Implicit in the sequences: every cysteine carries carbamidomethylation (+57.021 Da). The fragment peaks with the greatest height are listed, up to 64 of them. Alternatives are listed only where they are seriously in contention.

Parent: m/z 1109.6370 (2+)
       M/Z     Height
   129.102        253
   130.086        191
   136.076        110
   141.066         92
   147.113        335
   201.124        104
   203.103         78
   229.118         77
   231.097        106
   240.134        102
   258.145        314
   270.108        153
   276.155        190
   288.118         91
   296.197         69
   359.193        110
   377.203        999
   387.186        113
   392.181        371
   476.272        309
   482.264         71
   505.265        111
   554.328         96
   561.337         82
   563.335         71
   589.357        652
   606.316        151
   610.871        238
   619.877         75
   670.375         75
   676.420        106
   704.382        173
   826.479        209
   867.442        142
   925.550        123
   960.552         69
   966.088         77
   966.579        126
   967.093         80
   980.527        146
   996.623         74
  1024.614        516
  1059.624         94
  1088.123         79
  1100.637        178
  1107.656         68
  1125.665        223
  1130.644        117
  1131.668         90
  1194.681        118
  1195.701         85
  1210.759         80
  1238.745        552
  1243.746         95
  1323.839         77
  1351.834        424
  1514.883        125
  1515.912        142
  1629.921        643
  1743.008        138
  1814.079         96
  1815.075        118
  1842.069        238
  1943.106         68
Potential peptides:
1) GTEVLAVRVVTLLYDLVTEK | 99%
PTMs: none | Backbone bonds with an ion: 15 of 19 | Protein match: Nucleotide exchange factor SIL1 (SIL1, Q9H173) | Protein positions: 324-343 | Residues the ladder does not order: G1-E3, L5-V7
Peaks accounted for: 129.102: y1-H2O, 130.086: y1-NH3, 136.076: Y immonium, 141.066: b2-H2O, 147.113: y1, 201.124: int(VT), 203.103: int(TE-CO), 229.118: int(EV), 231.097: int(TE), 258.145: y2-H2O, 270.108: b3-H2O, 276.155: y2, 288.118: b3, 359.193: y3-H2O, 377.203: y3, 387.186: b4, 392.181: int(LYD), 476.272: y4, 482.264: b5-H2O, 505.265: int(LLYD), 554.328: b11-H2O 2+, 563.335: b11 2+, 589.357: y5, 610.871: b12-H2O 2+, 619.877: b12 2+, 670.375: b7, 676.420: b13 2+, 704.382: y6, 826.479: b8, 867.442: y7, 925.550: b9, 966.088: y17 2+, 980.527: y8, 996.623: a10, 1024.614: b10, 1100.637: parent-H2O 2+, 1107.656: b11-H2O, 1125.665: b11, 1210.759: a12, 1238.745: b12, 1323.839: a13, 1351.834: b13, 1514.883: b14, 1629.921: b15, 1743.008: b16, 1814.079: y16-H2O, 1815.075: y16-NH3, 1842.069: b17, 1943.106: b18

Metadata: Species sampled: Homo sapiens. The peptides come from proteins digested with trypsin. The data were collected using HCD fragmentation.